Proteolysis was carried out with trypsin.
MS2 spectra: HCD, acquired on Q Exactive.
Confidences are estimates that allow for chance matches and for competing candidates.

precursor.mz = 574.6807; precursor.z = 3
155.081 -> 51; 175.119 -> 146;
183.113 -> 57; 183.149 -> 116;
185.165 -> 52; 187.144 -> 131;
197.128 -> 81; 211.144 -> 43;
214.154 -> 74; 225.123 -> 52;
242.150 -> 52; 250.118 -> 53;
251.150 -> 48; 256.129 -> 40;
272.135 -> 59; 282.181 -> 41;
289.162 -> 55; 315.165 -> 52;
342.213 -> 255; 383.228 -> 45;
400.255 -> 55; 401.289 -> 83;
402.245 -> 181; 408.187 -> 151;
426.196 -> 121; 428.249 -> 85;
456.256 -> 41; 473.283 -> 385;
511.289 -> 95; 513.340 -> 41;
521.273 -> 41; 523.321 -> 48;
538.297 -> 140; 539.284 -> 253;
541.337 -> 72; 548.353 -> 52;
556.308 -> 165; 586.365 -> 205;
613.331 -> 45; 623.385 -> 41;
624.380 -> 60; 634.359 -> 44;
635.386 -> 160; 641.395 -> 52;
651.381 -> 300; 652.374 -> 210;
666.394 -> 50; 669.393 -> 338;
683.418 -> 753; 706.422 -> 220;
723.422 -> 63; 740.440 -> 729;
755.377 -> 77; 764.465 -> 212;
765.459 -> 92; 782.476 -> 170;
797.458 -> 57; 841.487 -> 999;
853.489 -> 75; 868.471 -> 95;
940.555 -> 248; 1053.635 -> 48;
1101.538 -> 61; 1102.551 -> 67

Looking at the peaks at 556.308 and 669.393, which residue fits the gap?
Peak-to-peak difference 113.085; matches leucine or isoleucine (L/I), residue mass 113.084.

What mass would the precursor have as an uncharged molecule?
1721.020 Da, obtained as 3 × (m/z − 1.00728).

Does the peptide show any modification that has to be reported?
Modifications to report: none.

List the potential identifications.
QLGSGLLLVTGPLALNR
P(correct): 99%
Could also be: none

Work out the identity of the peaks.
155.08: internal GP, 175.12: y1, 183.15: internal PL-CO, 211.14: internal PL, 214.15: a2, 225.12: b2-NH3, 242.15: b2, 256.13: internal TGP, 272.14: y2-NH3, 282.18: internal PLA, 289.16: y2, 315.17: internal LGSG, 342.21: y6^2+, 402.25: y3, 426.20: b5-NH3, 456.26: y4-NH3, 473.28: y4, 538.30: b6-H2O, 539.28: b6-NH3, 556.31: b6, 586.37: y5, 641.40: a7, 651.38: b7-H2O, 666.39: y6-NH3, 669.39: b7, 683.42: y6, 740.44: y7, 764.47: b8-H2O, 782.48: b8, 841.49: y8, 940.56: y9, 1053.64: y10
Probable co-eluting peptide: NYIHLNLFASFILR [z=3] - 401.29: y3, 548.35: y4, 635.39: y5, 706.42: y6, 755.38: b6, 853.49: y7, 868.47: b7